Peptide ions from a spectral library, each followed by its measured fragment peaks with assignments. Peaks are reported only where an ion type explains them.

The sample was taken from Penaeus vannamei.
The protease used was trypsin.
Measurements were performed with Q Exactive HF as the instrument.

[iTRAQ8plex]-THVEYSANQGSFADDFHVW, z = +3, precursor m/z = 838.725
[
pic 110.071 / 999 imm. H,
pic 136.076 / 227 imm. Y,
pic 159.092 / 170 imm. W,
pic 205.097 / 86 y(1),
pic 209.139 / 122 HV-28 internal,
pic 237.135 / 196 HV internal,
pic 272.160 / 474 b(2)(2+),
pic 285.134 / 123 FH internal,
pic 321.694 / 215 b(3)(2+),
pic 386.215 / 795 b(4)(2+),
pic 406.253 / 215 b(1),
pic 441.226 / 191 y(3),
pic 467.746 / 363 b(5)(2+),
pic 502.259 / 451 b(6)-18(2+),
pic 511.265 / 213 b(6)(2+),
pic 515.187 / 99 DDFH internal,
pic 525.303 / 99 b(2)-18,
pic 537.776 / 228 b(7)-18(2+),
pic 543.312 / 415 b(2),
pic 603.802 / 249 b(8)(2+),
pic 642.381 / 240 b(3),
pic 685.298 / 126 y(5)-18,
pic 731.354 / 106 b(11)-17(2+),
pic 771.425 / 276 b(4),
pic 889.382 / 103 y(7),
pic 934.493 / 119 b(5),
pic 1003.515 / 98 b(6)-18,
pic 1092.554 / 90 b(7),
pic 1180.490 / 104 y(10),
pic 1206.606 / 110 b(8)
]
ID confidence: 99%

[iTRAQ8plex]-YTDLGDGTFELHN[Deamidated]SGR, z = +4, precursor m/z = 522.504
[
pic 110.072 / 463 imm. H,
pic 136.076 / 292 imm. Y,
pic 160.088 / 181 y(3)(2+),
pic 175.119 / 233 y(1),
pic 286.134 / 140 y(5)(2+),
pic 319.172 / 792 y(3),
pic 417.174 / 88 y(4)-17,
pic 434.199 / 610 y(4),
pic 440.275 / 787 a(1),
pic 480.730 / 122 y(8)(2+),
pic 551.315 / 128 b(2)-18,
pic 559.764 / 143 y(10)(2+),
pic 569.320 / 82 b(2),
pic 571.258 / 447 y(5),
pic 645.791 / 175 y(12)(2+),
pic 684.344 / 999 b(3),
pic 813.387 / 171 y(7),
pic 960.454 / 112 y(8)
]
ID confidence: 99%

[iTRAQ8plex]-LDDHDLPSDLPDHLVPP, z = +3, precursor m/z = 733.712
[
pic 110.072 / 354 imm. H,
pic 213.086 / 29 PD internal,
pic 213.123 / 999 y(2),
pic 229.118 / 29 DL internal,
pic 300.120 / 32 PSD internal,
pic 350.146 / 58 PDH internal,
pic 393.208 / 35 b(4)(2+),
pic 418.293 / 66 b(1),
pic 450.721 / 266 b(5)(2+),
pic 463.227 / 47 HDLP internal,
pic 507.262 / 71 b(6)(2+),
pic 533.322 / 80 b(2),
pic 562.297 / 33 PDHLV internal,
pic 648.348 / 104 b(3),
pic 656.819 / 136 b(9)(2+),
pic 713.360 / 66 b(10)(2+),
pic 819.401 / 94 b(12)(2+),
pic 887.928 / 85 b(13)(2+),
pic 900.434 / 102 b(5),
pic 944.472 / 35 b(14)(2+),
pic 1013.517 / 109 b(6),
pic 1312.640 / 47 b(9),
pic 1425.709 / 44 b(10)
]
ID confidence: 99%

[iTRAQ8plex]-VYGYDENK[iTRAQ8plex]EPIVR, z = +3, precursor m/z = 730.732
[
pic 136.076 / 540 imm. Y,
pic 175.119 / 637 y(1),
pic 376.291 / 136 a(1),
pic 404.278 / 999 b(1),
pic 484.326 / 251 y(4),
pic 567.344 / 227 b(2),
pic 644.878 / 120 y(8)(2+),
pic 702.388 / 141 y(9)(2+),
pic 812.422 / 170 y(11)(2+),
pic 893.960 / 238 y(12)(2+),
pic 902.471 / 155 b(5)
]
ID confidence: 98%